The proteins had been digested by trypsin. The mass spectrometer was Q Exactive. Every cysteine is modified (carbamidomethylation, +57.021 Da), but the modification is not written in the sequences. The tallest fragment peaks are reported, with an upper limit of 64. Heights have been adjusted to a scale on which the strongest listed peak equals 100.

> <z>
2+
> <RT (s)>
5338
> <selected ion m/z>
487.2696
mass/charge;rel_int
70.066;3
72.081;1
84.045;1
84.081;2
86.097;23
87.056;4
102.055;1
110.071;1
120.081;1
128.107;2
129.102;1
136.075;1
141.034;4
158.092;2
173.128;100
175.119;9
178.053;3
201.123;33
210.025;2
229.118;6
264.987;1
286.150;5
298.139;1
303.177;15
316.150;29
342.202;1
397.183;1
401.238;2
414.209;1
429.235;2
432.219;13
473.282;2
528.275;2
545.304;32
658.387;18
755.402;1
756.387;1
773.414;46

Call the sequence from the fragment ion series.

The neutral mass is 972.525 Da for the 2+ precursor at m/z 487.2696.

y ladder, read from the C-terminal end, beginning with water plus a proton (19.018):
y1 175.119: +156.101 = R
y2 303.177: +128.058 = Q
y3 432.219: +129.042 = E
y4 545.304: +113.085 = L/I
y5 658.387: +113.083 = L/I
y6 773.414: +115.027 = D
Last y -> MH+ (whole peptide): 200.12 = a gap consistent with L/I + S, or T + V

Reading from the N-terminal end, the b series starts at a proton (1.007):
b2 201.123: +200.116 = a gap consistent with L/I + S, or T + V
b3 316.150: +115.027 = D
b4 429.235: +113.085 = L/I

The steps fix [200.116 Da]DLLEQR, where a mass stands for residues that they leave open. Leu and Ile weigh the same, so both are written L.

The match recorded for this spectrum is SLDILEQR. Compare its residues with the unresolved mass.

SL accounts for the 200.116 gap (calc. 200.116).
Whole peptide: calculated 972.524 Da, measured 972.525.

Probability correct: 0.99
Annotated peaks:
imm(E-H2O) 84.045
imm(L/I) 86.097
imm(E) 102.055
y1-NH3+ 158.092
a2+ 173.128
y1+ 175.119
b2+ 201.123
int LD 229.118
y2-NH3+ 286.150
b3-H2O+ 298.139
y2+ 303.177
b3+ 316.150
int LDI 342.202
a4+ 401.238
y3-H2O+ 414.209
b4+ 429.235
y3+ 432.219
y4-NH3+ 528.275
y4+ 545.304
y5+ 658.387
y6-H2O+ 755.402
y6-NH3+ 756.387
y6+ 773.414